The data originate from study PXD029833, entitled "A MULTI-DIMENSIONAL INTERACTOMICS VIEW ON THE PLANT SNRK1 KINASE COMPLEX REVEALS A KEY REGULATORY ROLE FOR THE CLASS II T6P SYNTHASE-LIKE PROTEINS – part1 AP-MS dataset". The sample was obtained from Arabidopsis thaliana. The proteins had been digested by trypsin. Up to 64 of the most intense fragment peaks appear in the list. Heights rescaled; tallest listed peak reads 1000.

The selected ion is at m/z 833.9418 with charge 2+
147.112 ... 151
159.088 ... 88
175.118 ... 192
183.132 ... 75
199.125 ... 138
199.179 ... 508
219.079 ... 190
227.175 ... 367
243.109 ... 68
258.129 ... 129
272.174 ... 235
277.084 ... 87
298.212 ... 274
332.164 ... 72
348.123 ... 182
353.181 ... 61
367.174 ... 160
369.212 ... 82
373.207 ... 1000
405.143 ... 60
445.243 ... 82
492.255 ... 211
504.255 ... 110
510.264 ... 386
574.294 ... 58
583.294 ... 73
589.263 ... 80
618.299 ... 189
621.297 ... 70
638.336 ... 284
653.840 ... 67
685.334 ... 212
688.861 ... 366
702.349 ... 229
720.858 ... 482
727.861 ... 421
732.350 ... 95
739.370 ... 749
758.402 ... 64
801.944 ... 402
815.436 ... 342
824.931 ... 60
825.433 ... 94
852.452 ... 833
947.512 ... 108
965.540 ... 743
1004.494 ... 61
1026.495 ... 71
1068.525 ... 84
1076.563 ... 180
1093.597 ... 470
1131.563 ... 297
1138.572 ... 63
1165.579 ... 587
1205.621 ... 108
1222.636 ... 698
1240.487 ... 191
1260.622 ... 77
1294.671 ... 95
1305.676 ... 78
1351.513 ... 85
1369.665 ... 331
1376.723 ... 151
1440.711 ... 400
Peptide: LLAM[Oxidation]EQLLTQHPEK
Estimated probability: 99%
Mods: oxidation on M4 | Molecular formula: C73H123N19O23S | Bond coverage: 10 of 13 | Source protein: Alpha,alpha-trehalose-phosphate synthase [UDP-forming] 5 (TPS5, O23617) | Protein positions: 353-366 | Taxon: Arabidopsis thaliana | Measured neutral mass: 1665.869 Da
Peak labels: 373.207: y3; 852.452: y7; 739.370: y6; 965.540: y8; 1222.636: y10; 199.179: a2; 720.858: y12++; 1093.597: y9; 801.944: parent-CH4SO++; 1440.711: y12; 510.264: y4; 227.175: b2; 688.861: y12-CH4SO++; 815.436: b7; 1369.665: y11; 298.212: b3; 702.349: b6; 685.334: y11++; 492.255: y4-H2O; 219.079: internal AM[Oxidation]; 348.123: internal AM[Oxidation]E; 1076.563: y9-NH3; 367.174: internal TQH; 147.112: y1; 1205.621: y10-NH3; 1294.671: b11; 825.433: parent-NH3++; 277.084: internal M[Oxidation]E; 445.243: b4; 1305.676: y11-CH4SO; 332.164: internal LAM[Oxidation]; 621.297: y5-NH3; 405.143: internal M[Oxidation]EQ; 824.931: parent-H2O++; 574.294: b5